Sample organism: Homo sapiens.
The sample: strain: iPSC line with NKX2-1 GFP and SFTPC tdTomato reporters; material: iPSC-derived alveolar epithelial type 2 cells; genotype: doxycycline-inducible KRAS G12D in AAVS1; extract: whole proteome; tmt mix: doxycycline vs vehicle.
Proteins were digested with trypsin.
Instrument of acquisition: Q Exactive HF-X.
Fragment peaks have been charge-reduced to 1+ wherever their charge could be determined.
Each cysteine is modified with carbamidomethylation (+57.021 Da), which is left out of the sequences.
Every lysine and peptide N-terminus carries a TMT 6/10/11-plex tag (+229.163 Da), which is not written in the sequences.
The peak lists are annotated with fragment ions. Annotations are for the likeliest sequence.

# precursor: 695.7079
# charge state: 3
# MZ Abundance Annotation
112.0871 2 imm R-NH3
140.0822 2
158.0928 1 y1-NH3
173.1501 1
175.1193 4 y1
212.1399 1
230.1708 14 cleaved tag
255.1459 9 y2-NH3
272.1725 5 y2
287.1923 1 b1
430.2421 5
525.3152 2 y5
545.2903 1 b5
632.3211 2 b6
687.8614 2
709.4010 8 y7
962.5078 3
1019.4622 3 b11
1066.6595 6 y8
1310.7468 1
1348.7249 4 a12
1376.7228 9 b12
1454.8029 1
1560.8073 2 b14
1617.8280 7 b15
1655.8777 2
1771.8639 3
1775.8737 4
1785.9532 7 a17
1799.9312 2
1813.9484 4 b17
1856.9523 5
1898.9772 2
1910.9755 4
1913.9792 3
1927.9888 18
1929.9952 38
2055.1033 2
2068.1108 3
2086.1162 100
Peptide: GGSGGSGSGGEKPSGPVPR [secure]
Chemical formula: C81[13C]8H147N25[15N]2O30; Share of listed intensity explained: 31%; Bonds covered: 9 of 18; Protein's organism: Homo sapiens; Residues whose order the peaks leave open: G2-G5, G7-E11, P13-S14, P16-V17